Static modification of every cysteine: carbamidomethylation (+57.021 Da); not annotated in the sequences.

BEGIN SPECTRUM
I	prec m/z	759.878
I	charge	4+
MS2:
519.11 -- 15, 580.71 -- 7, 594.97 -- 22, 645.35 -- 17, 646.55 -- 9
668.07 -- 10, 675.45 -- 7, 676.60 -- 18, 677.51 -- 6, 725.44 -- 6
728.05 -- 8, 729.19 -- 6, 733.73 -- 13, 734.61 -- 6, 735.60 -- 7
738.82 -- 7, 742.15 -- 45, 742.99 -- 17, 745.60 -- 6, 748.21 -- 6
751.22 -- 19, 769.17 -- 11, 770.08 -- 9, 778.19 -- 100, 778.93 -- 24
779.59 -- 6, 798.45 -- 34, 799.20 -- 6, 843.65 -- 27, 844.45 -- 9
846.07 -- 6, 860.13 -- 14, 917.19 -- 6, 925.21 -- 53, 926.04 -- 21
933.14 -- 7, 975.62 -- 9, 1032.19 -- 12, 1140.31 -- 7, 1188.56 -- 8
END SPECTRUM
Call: IDFVRNDDNVYMPTDKPSGNINATIAR
Estimated probability: 0.90
Close rivals: nothing close
Chemical formula: C130H206N38O44S | Bond coverage: 5 of 26 | From protein: Uricase (A0A8W8KUW7) | Organism: Magallana gigas | Measured neutral mass: 3035.483 Da | Residues whose order the peaks leave open: I1-V10, P13-N20, N22-R27
Labelled peaks: {"y15²⁺": 778.19, "y17²⁺": 925.21, "b12²⁺": 742.15, "b21³⁺": 798.45, "y16²⁺": 843.65, "b10²⁺": 594.97, "b11²⁺": 676.60, "y6": 645.35, "y15³⁺": 519.11, "b23³⁺ or b7": 860.13, "y6+i": 646.55, "b8 or y26³⁺": 975.62, "b10": 1188.56, "b20²⁺": 1140.31}

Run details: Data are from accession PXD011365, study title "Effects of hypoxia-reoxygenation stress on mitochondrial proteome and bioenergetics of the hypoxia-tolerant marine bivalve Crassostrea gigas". Sample source (organism): Magallana gigas. Peptides were produced with trypsin as the protease. Expect fragment mass errors of up to 0.5 m/z.